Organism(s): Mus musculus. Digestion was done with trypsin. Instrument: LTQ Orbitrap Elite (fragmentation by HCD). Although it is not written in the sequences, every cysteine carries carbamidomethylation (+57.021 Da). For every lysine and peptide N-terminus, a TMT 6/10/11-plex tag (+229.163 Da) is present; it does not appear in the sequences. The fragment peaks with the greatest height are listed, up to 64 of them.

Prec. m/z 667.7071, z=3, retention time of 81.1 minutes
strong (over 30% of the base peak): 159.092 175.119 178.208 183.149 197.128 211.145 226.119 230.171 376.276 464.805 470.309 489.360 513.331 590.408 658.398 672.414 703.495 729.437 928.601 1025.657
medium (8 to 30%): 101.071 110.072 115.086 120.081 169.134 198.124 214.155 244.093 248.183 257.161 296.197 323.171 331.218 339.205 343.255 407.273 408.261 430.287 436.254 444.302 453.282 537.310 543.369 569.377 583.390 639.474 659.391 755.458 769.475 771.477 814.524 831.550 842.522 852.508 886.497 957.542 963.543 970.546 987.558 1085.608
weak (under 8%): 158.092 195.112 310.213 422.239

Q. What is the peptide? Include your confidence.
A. TILDVTDQMWVPVVR (confidence 99%)

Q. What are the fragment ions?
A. [(175.119, "y1"), (470.309, "y4"), (569.377, "y5"), (755.458, "y6"), (886.497, "y7"), (331.218, "b1"), (444.302, "b2"), (672.414, "b4"), (771.477, "b5"), (987.558, "b7"), (158.092, "y1-NH3"), (257.161, "y2-NH3"), (453.282, "y4-NH3"), (296.197, "internal VPV"), (101.071, "immonium Q"), (159.092, "immonium W"), (230.171, "whole tag")]

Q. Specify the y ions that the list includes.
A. y1, y4, y5, y6 and y7.

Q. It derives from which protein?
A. Phosphoglycerate mutase 2 (Pgam2, O70250), residues 69 to 83.

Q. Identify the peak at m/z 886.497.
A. m/z 886.497 = y7; the last 7 residues (MWVPVVR), charge 1+.